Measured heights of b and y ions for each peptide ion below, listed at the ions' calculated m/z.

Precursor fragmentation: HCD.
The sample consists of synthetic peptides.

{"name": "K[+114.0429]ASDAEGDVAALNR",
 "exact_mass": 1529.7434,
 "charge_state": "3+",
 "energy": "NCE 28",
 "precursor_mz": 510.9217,
 "peak_list": [[175.119, 4, "y1"], [272.664, 3, "y5++"], [289.162, 8, "y2"], [314.182, 4, "b2"], [322.198, 2, "y6++"], [358.664, 8, "b6++"], [387.175, 2, "b7++"], [402.246, 22, "y3"], [444.688, 15, "b8++"], [473.283, 58, "y4"], [494.223, 4, "b9++"], [516.241, 5, "b4"], [529.741, 4, "b10++"], [544.320, 100, "y5"], [587.278, 21, "b5"], [643.389, 11, "y6"], [716.321, 9, "b6"], [758.416, 5, "y7"], [773.342, 6, "b7"], [815.437, 8, "y8"], [888.369, 72, "b8"], [987.438, 8, "b9"], [1058.475, 2, "b10"]]}

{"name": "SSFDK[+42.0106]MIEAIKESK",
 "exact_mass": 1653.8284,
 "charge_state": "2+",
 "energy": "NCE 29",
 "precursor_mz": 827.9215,
 "peak_list": [[147.113, 24, "y1"], [175.071, 20, "b2"], [234.145, 56, "y2"], [363.187, 27, "y3"], [437.167, 10, "b4"], [491.282, 65, "y4"], [604.366, 30, "y5"], [607.272, 28, "b5"], [609.842, 39, "y10++"], [667.355, 33, "y11++"], [675.404, 36, "y6"], [738.313, 22, "b6"], [740.889, 70, "y12++"], [784.405, 11, "y13++"], [804.446, 66, "y7"], [851.397, 12, "b7"], [917.530, 93, "y8"], [1048.571, 100, "y9"], [1051.476, 7, "b9"], [1218.676, 32, "y10"], [1333.703, 23, "y11"], [1421.698, 19, "b12"]]}

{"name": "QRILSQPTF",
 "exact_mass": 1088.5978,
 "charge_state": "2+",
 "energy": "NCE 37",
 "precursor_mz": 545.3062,
 "peak_list": [[166.086, 40, "y1"], [256.171, 3, "b4++"], [267.134, 16, "y2"], [285.167, 10, "b2"], [299.687, 3, "b5++"], [364.187, 26, "y3"], [398.251, 8, "b3"], [511.335, 17, "b4"], [598.367, 24, "b5"], [726.426, 100, "b6"], [924.526, 4, "b8"]]}

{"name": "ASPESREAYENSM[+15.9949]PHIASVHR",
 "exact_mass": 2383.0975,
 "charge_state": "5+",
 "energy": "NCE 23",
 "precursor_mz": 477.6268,
 "peak_list": [[159.076, 100, "b2"], [175.119, 10, "y1"], [312.178, 10, "y2"], [410.233, 10, "y7++"], [458.759, 60, "y8++"], [569.315, 30, "y5"], [575.793, 30, "y10++"], [605.937, 10, "b16+++"], [632.814, 40, "y11++"], [667.318, 40, "y17+++"], [682.399, 20, "y6"], [697.336, 20, "y12++"], [710.332, 50, "y18+++"]]}

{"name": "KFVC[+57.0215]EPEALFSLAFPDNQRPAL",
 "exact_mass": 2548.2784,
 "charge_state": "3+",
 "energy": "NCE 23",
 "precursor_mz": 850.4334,
 "peak_list": [[132.102, 1, "y1"], [300.192, 7, "y3"], [375.239, 1, "b3"], [455.741, 39, "y8++"], [481.226, 1, "b8++"], [529.275, 23, "y9++"], [535.270, 2, "b4"], [537.768, 8, "b9++"], [564.793, 1, "y10++"], [584.352, 2, "y5"], [611.302, 10, "b10++"], [654.818, 17, "b11++"], [664.312, 5, "b5"], [698.394, 7, "y6"], [711.360, 10, "b12++"], [738.386, 3, "y13++"], [746.879, 44, "b13++"], [813.421, 7, "y7"], [820.413, 10, "b14++"], [910.474, 100, "y8"], [961.445, 6, "b8"], [1047.504, 2, "b18++"], [1057.542, 25, "y9"], [1074.529, 8, "b9"], [1125.554, 9, "b19++"], [1128.580, 14, "y10"], [1221.597, 3, "b10"], [1308.629, 3, "b11"], [1328.696, 2, "y12"], [1421.713, 1, "b12"], [1492.750, 1, "b13"]]}

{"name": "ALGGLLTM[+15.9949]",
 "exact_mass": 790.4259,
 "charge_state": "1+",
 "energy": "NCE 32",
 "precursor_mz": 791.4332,
 "peak_list": [[166.053, 42, "y1"], [185.128, 20, "b2"], [242.150, 3, "b3"], [267.101, 100, "y2"], [299.171, 81, "b4"], [380.185, 42, "y3"], [412.255, 99, "b5"], [493.269, 5, "y4"], [525.340, 16, "b6"], [607.312, 7, "y6"], [626.387, 10, "b7"]]}

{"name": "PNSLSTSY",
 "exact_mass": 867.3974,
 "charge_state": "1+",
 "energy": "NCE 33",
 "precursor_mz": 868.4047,
 "peak_list": [[182.081, 3, "y1"], [212.103, 48, "b2"], [269.113, 12, "y2"], [299.135, 100, "b3"], [412.219, 24, "b4"], [499.251, 11, "b5"], [600.299, 6, "b6"]]}

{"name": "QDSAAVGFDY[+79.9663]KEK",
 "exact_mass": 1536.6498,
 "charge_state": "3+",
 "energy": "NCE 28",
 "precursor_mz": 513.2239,
 "peak_list": [[147.113, 12, "y1"], [244.093, 8, "b2"], [276.155, 3, "y2"], [324.144, 9, "y4++"], [381.657, 9, "y5++"], [402.162, 2, "b4"], [404.250, 2, "y3"], [455.191, 66, "y6++"], [473.199, 9, "b5"], [483.702, 100, "y7++"], [533.236, 58, "y8++"], [568.755, 63, "y9++"], [604.273, 20, "y10++"], [629.289, 2, "b7"], [647.280, 26, "y4"], [647.789, 18, "y11++"], [696.279, 2, "b12++"], [705.303, 6, "y12++"], [762.307, 50, "y5"], [909.375, 17, "y6"], [966.397, 76, "y7"], [1065.465, 9, "y8"], [1136.502, 2, "y9"]]}

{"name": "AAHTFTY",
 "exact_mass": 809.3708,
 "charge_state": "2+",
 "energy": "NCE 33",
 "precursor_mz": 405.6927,
 "peak_list": [[143.081, 2, "b2"], [182.081, 100, "y1"], [280.140, 41, "b3"], [283.129, 16, "y2"], [381.188, 33, "b4"], [528.257, 13, "b5"], [629.304, 6, "b6"]]}

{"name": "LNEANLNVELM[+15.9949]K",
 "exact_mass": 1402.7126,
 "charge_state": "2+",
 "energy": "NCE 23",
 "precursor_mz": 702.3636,
 "peak_list": [[147.113, 18, "y1"], [228.134, 96, "b2"], [294.148, 30, "y2"], [357.177, 62, "b3"], [407.232, 32, "y3"], [428.214, 36, "b4"], [488.760, 2, "y8++"], [536.275, 68, "y4"], [542.257, 20, "b5"], [588.800, 16, "y10++"], [635.343, 33, "y5"], [645.822, 26, "y11++"], [655.341, 22, "b6"], [749.386, 100, "y6"], [769.384, 6, "b7"], [862.470, 51, "y7"], [868.452, 14, "b8"], [976.513, 87, "y8"], [997.495, 7, "b9"], [1047.550, 71, "y9"], [1110.579, 4, "b10"], [1176.593, 61, "y10"], [1257.614, 4, "b11"], [1290.636, 6, "y11"]]}

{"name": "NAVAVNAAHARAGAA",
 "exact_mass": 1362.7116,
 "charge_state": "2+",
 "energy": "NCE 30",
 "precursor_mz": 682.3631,
 "peak_list": [[186.087, 56, "b2"], [285.156, 100, "b3"], [356.193, 76, "b4"], [445.252, 12, "y5"], [455.261, 16, "b5"], [504.770, 20, "y11++"], [516.289, 16, "y6"], [538.291, 8, "b11++"], [540.289, 44, "y12++"], [573.810, 4, "b12++"], [589.823, 52, "y13++"], [602.321, 12, "b13++"], [625.342, 12, "y14++"], [637.839, 20, "b14++"], [640.341, 12, "b7"], [653.348, 44, "y7"], [724.385, 48, "y8"], [795.422, 36, "y9"], [848.437, 8, "b9"], [909.465, 100, "y10"], [919.474, 16, "b10"], [1008.533, 56, "y11"], [1079.570, 96, "y12"], [1178.639, 12, "y13"]]}

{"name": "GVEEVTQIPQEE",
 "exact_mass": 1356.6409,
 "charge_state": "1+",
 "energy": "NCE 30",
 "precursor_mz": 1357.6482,
 "peak_list": [[286.140, 10, "b3"], [415.182, 32, "b4"], [502.214, 100, "y4"], [514.251, 36, "b5"], [615.298, 43, "y5"], [743.357, 28, "y6"], [856.441, 32, "b8"]]}

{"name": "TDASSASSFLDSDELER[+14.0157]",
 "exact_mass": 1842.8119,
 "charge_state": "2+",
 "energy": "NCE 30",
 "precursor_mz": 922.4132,
 "peak_list": [[189.135, 7, "y1"], [217.082, 27, "b2"], [288.119, 22, "b3"], [375.151, 11, "b4"], [431.261, 5, "y3"], [533.220, 4, "b6"], [560.304, 15, "y4"], [675.331, 6, "y5"], [762.363, 37, "y6"], [877.390, 64, "y7"], [990.474, 70, "y8"], [1137.542, 52, "y9"], [1224.574, 76, "y10"], [1311.606, 100, "y11"], [1382.643, 37, "y12"], [1469.675, 24, "y13"], [1556.708, 12, "y14"]]}